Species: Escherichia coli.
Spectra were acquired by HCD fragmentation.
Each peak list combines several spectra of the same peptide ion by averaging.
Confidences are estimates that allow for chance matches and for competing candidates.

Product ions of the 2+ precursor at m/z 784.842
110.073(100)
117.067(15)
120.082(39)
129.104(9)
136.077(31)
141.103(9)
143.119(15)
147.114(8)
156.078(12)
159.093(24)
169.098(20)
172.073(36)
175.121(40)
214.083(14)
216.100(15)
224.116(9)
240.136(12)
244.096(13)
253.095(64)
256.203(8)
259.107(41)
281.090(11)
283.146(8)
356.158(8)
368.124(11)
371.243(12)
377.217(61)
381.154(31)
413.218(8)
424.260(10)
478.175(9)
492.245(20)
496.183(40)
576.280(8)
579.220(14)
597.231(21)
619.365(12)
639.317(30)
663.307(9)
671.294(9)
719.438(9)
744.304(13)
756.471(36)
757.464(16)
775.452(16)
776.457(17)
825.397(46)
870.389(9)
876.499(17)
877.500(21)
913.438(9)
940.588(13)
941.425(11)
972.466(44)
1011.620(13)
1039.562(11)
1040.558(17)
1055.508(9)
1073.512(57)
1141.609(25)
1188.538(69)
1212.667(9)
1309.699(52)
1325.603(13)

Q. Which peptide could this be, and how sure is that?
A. (+57.02)-ADHDTFWFDTTR
Reliability: secure

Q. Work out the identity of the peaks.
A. 110.07: imm(H); 120.08: imm(F); 159.09: imm(W); 175.12: y1; 216.10: a2; 244.10: b2; 253.10: int DH; 368.12: int DHD; 377.22: y3; 381.15: b3; 478.18: b4-H2O; 492.25: y4; 496.18: b4; 579.22: b5-H2O; 597.23: b5; 639.32: y5; 663.31: y10^2; 744.30: b6; 825.40: y6; 972.47: y7; 1055.51: y8-H2O; 1073.51: y8; 1188.54: y9; 1325.60: y10

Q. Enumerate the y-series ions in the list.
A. y1, y3, y4, y5, y6, y7, y8, y9 and y10.

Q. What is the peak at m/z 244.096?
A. m/z 244.096 corresponds to b2, i.e. the first 2 residues (AD), charge 1+.

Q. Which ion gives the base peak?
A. The signal at m/z 110.073 is annotated imm(H): the immonium ion of histidine.

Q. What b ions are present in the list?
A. b2, b3, b4, b5 and b6.